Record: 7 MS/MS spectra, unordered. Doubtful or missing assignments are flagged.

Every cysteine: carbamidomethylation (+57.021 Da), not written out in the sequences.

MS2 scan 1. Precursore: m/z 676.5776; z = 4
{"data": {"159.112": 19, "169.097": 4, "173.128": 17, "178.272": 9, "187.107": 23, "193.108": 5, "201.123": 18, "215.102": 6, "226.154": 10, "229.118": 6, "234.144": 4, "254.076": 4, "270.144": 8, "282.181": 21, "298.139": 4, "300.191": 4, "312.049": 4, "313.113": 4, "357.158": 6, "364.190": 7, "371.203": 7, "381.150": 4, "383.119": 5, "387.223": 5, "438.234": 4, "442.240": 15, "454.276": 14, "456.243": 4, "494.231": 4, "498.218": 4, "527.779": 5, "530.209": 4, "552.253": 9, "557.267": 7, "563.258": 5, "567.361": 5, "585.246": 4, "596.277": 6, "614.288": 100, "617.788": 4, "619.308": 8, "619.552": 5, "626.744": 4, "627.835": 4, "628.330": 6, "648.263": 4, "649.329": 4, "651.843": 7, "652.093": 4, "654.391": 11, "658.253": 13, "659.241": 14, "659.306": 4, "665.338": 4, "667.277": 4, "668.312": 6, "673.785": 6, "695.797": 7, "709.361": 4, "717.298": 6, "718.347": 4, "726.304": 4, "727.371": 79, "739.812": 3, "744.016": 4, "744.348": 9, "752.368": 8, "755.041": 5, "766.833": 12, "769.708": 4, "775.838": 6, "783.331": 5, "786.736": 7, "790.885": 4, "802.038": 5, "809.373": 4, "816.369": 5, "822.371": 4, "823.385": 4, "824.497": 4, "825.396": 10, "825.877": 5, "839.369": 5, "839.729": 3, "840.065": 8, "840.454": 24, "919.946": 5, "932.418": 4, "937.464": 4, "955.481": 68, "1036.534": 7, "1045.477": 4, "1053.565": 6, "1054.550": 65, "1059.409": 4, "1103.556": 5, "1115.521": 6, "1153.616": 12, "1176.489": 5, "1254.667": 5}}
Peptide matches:
- VSLSSPKS[Phospho]PQENDTVVDILGDAHSK | more likely than not
- VSLSS[Phospho]PKSPQENDTVVDILGDAHSK | less likely
Observed mass: 2702.281 Da
Peak annotations, assuming the first:
* 614.288 = y6
* 727.371 = y7
* 955.481 = y9
* 1054.550 = y10
* 840.454 = y8
* 187.107 = b2
* 282.181 = b3-H2O
* 159.112 = a2
* 201.123 = int(SL)
* 173.128 = int(SL-CO)
* 442.240 = y4
* 1153.616 = y11
* 766.833 = b14-H2O 2+
* 226.154 = int(PK)
* 744.348 = y20 3+ M+1
* 840.065 = y23 3+ M+1
* 1036.534 = y10-H2O
* 557.267 = y5
* 364.190 = y7 2+
* 371.203 = y3
* 229.118 = int(DI)
* 775.838 = b14 2+
* 628.330 = y12 2+ M+1
* 1115.521 = y20 2+
* 215.102 = int(VD)
* 596.277 = y6-H2O
* 816.369 = b15-H2O 2+
* 527.779 = y10 2+
* 802.038 = y22 3+
* 1254.667 = y12
* 387.223 = b4
* 627.835 = y12 2+
* 169.097 = b2-H2O
* 744.016 = y20 3+
* 381.150 = int(GDAH)
* 709.361 = y7-H2O
* 456.243 = b5-H2O
* 937.464 = y9-H2O
* 300.191 = b3
* 932.418 = b17 2+
* 234.144 = y2
* 839.729 = y23 3+

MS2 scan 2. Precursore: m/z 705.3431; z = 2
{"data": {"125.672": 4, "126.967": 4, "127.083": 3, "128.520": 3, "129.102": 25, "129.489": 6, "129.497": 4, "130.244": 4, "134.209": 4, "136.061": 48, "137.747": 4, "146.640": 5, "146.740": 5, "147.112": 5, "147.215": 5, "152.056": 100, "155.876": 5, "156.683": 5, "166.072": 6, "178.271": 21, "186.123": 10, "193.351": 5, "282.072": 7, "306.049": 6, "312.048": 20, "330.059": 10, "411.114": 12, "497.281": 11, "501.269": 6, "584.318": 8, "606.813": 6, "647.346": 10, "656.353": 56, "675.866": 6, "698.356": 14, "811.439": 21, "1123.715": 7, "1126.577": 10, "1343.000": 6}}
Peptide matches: unidentified
Observed mass: 1408.672 Da

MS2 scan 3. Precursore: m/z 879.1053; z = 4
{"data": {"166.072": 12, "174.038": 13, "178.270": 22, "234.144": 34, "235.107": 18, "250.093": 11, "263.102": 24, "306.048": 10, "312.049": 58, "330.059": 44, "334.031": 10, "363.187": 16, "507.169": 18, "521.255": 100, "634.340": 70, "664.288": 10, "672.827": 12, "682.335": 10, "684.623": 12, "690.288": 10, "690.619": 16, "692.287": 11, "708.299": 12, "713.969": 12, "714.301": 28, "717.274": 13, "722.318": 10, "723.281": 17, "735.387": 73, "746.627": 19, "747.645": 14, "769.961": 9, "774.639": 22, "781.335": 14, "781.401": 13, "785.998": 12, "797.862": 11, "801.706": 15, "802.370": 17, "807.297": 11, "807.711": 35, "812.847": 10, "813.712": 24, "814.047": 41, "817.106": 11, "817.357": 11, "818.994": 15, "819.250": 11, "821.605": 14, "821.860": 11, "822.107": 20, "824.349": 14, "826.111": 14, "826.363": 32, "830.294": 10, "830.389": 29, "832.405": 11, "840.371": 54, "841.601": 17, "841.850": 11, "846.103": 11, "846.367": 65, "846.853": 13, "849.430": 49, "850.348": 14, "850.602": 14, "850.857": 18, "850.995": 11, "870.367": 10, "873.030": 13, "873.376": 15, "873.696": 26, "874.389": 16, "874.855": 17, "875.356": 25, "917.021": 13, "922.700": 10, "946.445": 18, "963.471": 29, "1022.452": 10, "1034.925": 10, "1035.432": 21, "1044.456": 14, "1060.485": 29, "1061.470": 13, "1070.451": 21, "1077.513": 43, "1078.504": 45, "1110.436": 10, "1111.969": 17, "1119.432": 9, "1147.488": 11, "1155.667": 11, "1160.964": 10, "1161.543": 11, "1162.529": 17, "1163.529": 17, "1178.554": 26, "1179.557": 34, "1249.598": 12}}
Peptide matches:
- FDEDGKSIRDAKS[Phospho]S[Phospho]AES[Phospho]SNATNNNTLGTESK | less likely
- FDEDGKS[Phospho]IRDAKS[Phospho]S[Phospho]AESSNATNNNTLGTESK | less likely
- FDEDGKS[Phospho]IRDAKSS[Phospho]AES[Phospho]SNATNNNTLGTESK | less likely
- FDEDGKSIRDAKS[Phospho]SAES[Phospho]S[Phospho]NATNNNTLGTESK | less likely
Observed mass: 3512.392 Da
Peak annotations, assuming the first:
* 521.255 = y5
* 735.387 = y7
* 634.340 = y6
* 849.430 = y8
* 1078.504 = y10 M+1
* 1077.513 = y10
* 234.144 = y2
* 1179.557 = y11 M+1
* 963.471 = y9
* 1060.485 = y10-NH3
* 1178.554 = y11
* 263.102 = b2
* 946.445 = y9-NH3
* 235.107 = a2
* 507.169 = b4
* 874.855 = p-NH3 4+
* 1163.529 = b10
* 363.187 = y3
* 874.389 = b8-H2O
* 1249.598 = y12
* 672.827 = b12-H2O 2+
* 832.405 = y8-NH3
* 1161.543 = y11-NH3
* 692.287 = b6
* 664.288 = a6
* 1119.432 = b20-H3PO4 2+

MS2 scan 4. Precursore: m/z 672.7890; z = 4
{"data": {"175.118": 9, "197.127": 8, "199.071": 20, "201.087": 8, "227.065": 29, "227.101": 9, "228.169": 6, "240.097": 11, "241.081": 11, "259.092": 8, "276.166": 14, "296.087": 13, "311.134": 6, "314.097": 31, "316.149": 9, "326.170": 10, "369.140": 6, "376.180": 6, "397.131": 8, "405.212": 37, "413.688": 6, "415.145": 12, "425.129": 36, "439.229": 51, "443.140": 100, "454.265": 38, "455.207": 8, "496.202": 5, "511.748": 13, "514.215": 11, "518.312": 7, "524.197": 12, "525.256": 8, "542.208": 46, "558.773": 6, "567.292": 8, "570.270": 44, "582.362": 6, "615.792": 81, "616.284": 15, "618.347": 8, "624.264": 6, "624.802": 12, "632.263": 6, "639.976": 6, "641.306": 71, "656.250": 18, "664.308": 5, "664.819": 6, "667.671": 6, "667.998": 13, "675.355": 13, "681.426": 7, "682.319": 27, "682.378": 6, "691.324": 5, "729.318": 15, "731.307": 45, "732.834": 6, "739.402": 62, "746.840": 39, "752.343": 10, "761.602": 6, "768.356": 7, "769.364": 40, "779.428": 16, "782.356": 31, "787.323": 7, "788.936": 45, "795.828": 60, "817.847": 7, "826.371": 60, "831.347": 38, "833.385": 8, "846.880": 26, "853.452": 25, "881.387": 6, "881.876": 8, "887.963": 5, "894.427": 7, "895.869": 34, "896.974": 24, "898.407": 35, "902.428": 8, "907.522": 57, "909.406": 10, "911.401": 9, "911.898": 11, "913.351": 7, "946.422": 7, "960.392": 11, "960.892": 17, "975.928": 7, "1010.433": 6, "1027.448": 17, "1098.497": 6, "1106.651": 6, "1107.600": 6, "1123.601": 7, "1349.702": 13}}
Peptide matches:
- SRHRES[Phospho]LGLDDDEAEEQAMYTR | about even
- S[Phospho]RHRESLGLDDDEAEEQAMYTR | about even
Observed mass: 2687.127 Da
Peak annotations, assuming the first:
* 641.306 = y5
* 795.828 = b13 2+
* 439.229 = y3
* 731.307 = b12 2+
* 570.270 = y4
* 769.364 = y6
* 746.840 = b13-H3PO4 2+
* 831.347 = b14 2+
* 898.407 = y7
* 895.869 = b15 2+
* 782.356 = b14-H3PO4 2+
* 682.319 = b12-H3PO4 2+
* 846.880 = b15-H3PO4 2+
* 960.892 = b16 2+ M+1
* 1027.448 = y8
* 616.284 = b10 2+
* 276.166 = y2
* 624.802 = b11-H3PO4 2+
* 960.392 = b16 2+
* 911.898 = b16-H3PO4 2+ M+1
* 752.343 = y6-NH3
* 175.118 = y1
* 316.149 = b7 3+
* 911.401 = b16-H3PO4 2+
* 567.292 = b10-H3PO4 2+
* 946.422 = b7
* 787.323 = b13-NH3 2+
* 558.773 = b9 2+
* 881.387 = y7-NH3
* 376.180 = y6-H2O 2+

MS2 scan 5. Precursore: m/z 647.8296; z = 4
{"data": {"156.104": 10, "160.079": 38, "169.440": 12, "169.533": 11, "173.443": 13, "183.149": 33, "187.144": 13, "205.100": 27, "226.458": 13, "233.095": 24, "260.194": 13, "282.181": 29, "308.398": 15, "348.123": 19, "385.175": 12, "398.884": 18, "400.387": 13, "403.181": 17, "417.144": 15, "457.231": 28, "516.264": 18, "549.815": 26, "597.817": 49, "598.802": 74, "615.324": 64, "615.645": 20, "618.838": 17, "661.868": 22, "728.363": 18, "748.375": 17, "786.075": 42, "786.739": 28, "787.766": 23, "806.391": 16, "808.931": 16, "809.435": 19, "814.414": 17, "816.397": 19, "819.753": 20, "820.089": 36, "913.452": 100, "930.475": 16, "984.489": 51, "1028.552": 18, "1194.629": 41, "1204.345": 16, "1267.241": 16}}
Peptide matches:
- MTDSVLVKS[Phospho]PQKPIAPSNPHSFK | highly likely
- MTDS[Phospho]VLVKSPQKPIAPSNPHSFK | less likely
Mods: phosphorylation on S9
Calculated mass: 2587.2870 Da
Bonds covered: 10 of 22
Observed mass: 2587.289 Da
Peak annotations, assuming the first:
* 913.452 = y8
* 615.324 = y5
* 984.489 = y9
* 597.817 = y11 2+
* 786.075 = y21 3+
* 1194.629 = y11
* 820.089 = y22 3+ M+1
* 282.181 = int(PIA)
* 457.231 = y8 2+
* 205.100 = a2
* 233.095 = b2
* 661.868 = y12 2+
* 819.753 = y22 3+
* 809.435 = y15-H3PO4 2+ M+1
* 348.123 = b3
* 816.397 = y7
* 398.884 = y11 3+
* 728.363 = b7-H2O
* 403.181 = int(TDSV)
* 808.931 = y15-H3PO4 2+
* 930.475 = b17 2+
* 417.144 = b4-H2O

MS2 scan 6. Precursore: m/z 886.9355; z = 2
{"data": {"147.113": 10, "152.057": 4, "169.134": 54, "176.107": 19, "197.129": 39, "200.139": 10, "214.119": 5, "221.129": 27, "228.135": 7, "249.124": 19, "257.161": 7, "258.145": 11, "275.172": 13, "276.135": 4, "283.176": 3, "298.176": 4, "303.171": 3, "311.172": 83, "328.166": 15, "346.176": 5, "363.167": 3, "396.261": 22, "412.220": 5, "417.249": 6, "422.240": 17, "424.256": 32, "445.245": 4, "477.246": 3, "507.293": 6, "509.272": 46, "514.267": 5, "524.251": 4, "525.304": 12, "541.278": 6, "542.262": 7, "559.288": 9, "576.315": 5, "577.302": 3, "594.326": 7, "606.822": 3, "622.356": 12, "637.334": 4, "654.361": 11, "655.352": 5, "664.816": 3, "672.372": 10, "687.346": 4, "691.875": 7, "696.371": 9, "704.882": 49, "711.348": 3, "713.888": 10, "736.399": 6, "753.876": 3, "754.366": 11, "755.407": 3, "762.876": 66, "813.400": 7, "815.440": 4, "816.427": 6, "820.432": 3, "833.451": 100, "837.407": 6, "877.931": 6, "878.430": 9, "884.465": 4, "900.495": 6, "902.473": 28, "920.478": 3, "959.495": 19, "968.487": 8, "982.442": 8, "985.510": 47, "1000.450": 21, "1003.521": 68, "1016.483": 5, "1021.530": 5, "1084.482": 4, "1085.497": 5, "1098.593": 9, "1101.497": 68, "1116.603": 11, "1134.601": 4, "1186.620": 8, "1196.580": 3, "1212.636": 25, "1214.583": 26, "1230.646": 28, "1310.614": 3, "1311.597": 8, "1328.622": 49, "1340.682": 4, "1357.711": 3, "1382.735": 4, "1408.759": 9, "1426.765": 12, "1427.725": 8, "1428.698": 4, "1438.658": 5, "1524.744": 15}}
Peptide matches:
- FTPVNITS[Phospho]PNLSFQK | almost certain
Mods: phosphorylation on S8
Calculated mass: 1771.8546 Da
Bonds covered: 14 of 14
Observed mass: 1771.856 Da
Peak annotations:
* 833.451 = y7
* 311.172 = int(PVN)
* 1101.497 = y9
* 1003.521 = y9-H3PO4
* 762.876 = y13 2+
* 169.134 = int(PV-CO)
* 1328.622 = y11
* 509.272 = y4
* 197.129 = int(PV)
* 424.256 = int(PVNI)
* 902.473 = y8-H3PO4
* 1230.646 = y11-H3PO4
* 221.129 = a2
* 1214.583 = y10
* 1000.450 = y8
* 249.124 = b2
* 422.240 = y3
* 1524.744 = y13
* 328.166 = b3-H2O
* 275.172 = y2
* 622.356 = y5
* 1426.765 = y13-H3PO4
* 525.304 = int(PVNIT)
* 1116.603 = y10-H3PO4
* 654.361 = b6-H2O
* 754.366 = y13-NH3 2+
* 258.145 = y2-NH3
* 200.139 = int(NI-CO)
* 713.888 = y13-H3PO4 2+
* 672.372 = b6
* 147.113 = y1
* 878.430 = p-NH3 2+
* 559.288 = b5
* 1311.597 = y11-NH3
* 982.442 = y8-H2O
* 813.400 = y14 2+
* 228.135 = int(NI)
* 257.161 = y2-H2O
* 542.262 = b5-NH3
* 877.931 = p-H2O 2+
* 417.249 = a4
* 736.399 = y6
* 541.278 = b5-H2O
* 816.427 = y7-NH3
* 412.220 = int(TPVN)
* 346.176 = b3
* 214.119 = int(VN)
* 815.440 = y7-H2O
* 687.346 = int(PNLSFQ)
* 298.176 = int(TPV)
* 276.135 = int(FQ)
* 445.245 = b4
* 755.407 = b7-H2O
* 1196.580 = y10-H2O
* 753.876 = y13-H2O 2+
* 1310.614 = y11-H2O
* 363.167 = int(SFQ)
* 664.816 = y11 2+

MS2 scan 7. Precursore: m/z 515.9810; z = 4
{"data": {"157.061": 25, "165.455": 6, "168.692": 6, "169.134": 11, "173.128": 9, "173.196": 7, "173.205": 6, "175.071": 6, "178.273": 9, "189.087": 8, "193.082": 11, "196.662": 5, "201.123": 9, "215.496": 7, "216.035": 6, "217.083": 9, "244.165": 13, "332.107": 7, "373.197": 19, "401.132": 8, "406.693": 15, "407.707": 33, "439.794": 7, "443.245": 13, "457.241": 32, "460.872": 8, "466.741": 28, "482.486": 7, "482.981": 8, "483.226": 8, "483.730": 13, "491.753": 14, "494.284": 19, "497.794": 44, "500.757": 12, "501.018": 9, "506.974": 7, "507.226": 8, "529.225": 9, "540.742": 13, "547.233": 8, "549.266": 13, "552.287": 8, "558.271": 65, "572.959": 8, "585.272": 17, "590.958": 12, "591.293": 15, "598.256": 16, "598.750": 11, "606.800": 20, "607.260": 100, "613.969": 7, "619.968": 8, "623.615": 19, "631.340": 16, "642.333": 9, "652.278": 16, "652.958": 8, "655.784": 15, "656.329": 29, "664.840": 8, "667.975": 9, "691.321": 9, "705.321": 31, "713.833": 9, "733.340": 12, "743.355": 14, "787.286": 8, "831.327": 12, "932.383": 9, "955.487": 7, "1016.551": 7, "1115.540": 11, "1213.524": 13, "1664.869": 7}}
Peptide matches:
- SRLHHNS[Phospho]VSDPVKSEDSS | almost certain
Mods: phosphorylation on S7
Calculated mass: 2059.8960 Da
Bonds covered: 8 of 17
Observed mass: 2059.895 Da
Peak annotations:
* 607.260 = b10 2+
* 558.271 = b10-H3PO4 2+
* 407.707 = b7-H3PO4 2+
* 457.241 = b8-H3PO4 2+
* 705.321 = b12 2+
* 656.329 = b12-H3PO4 2+
* 606.800 = b11-H3PO4 2+
* 623.615 = b16 3+
* 373.197 = b6 2+
* 494.284 = b4
* 585.272 = b15 3+
* 652.278 = y6
* 631.340 = b5
* 598.256 = b10-H2O 2+
* 655.784 = b11 2+
* 540.742 = b9-H2O 2+
* 500.757 = b9-H3PO4 2+
* 733.340 = y7-H2O
* 598.750 = b10-NH3 2+
* 1115.540 = b10-H3PO4
* 193.082 = y2
* 217.083 = int(SE)
* 189.087 = int(SE-CO)
* 332.107 = int(SED)
* 175.071 = y2-H2O

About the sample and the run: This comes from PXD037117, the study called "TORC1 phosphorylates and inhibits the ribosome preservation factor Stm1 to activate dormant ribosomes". The study's record names Saccharomyces cerevisiae and Homo sapiens. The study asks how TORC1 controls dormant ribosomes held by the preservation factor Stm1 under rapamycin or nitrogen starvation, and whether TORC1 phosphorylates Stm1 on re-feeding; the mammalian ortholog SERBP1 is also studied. The instrument used was Orbitrap Fusion Lumos.